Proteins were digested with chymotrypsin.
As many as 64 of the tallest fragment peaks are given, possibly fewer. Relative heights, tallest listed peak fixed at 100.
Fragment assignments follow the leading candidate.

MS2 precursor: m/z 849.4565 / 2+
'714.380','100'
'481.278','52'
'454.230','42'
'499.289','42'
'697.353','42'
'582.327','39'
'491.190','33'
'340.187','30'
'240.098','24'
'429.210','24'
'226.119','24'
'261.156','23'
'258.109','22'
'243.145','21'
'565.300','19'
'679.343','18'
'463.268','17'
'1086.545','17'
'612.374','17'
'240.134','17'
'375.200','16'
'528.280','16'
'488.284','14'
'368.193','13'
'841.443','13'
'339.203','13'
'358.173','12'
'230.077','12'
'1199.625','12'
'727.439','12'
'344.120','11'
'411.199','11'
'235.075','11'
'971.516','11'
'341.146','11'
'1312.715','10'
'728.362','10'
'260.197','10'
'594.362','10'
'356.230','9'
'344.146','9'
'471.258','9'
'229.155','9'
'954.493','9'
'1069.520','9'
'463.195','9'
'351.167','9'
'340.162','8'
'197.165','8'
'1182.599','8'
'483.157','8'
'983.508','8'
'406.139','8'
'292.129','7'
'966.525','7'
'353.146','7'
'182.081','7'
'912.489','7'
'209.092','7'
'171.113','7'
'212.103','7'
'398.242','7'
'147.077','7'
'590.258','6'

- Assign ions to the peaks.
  {"b2-H2O": 240.098, "y2-H2O": 243.145, "b2": 258.109, "y2": 261.156, "internal-PEL": 340.187, "internal-LNK": 356.230, "y3-NH3": 358.173, "b3-H2O": 368.193, "y3": 375.200, "internal-PELN": 454.230, "y4-NH3": 471.258, "b4-H2O": 481.278, "y4": 488.284, "b4": 499.289, "internal-PELNK": 582.327, "b5-H2O": 594.362, "b5": 612.374, "y6-NH3": 697.353, "y6": 714.380, "y9-NH3": 954.493, "b9-H2O": 966.525, "y9": 971.516, "y10-NH3": 1069.520, "y10": 1086.545, "y11-NH3": 1182.599, "y11": 1199.625, "y12": 1312.715}

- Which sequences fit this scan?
    EQKLIDASVPELNKN - 99%

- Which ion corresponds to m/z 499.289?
  m/z: 499.289 | Ion: b4 | Description: the first 4 residues (EQKL), charge 1+

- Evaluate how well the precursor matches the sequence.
  The theoretical value, m/z 849.4571, yields a relative error of -0.7 ppm.

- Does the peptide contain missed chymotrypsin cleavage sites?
  Missed cleavage count: 2; located after L4 and L12.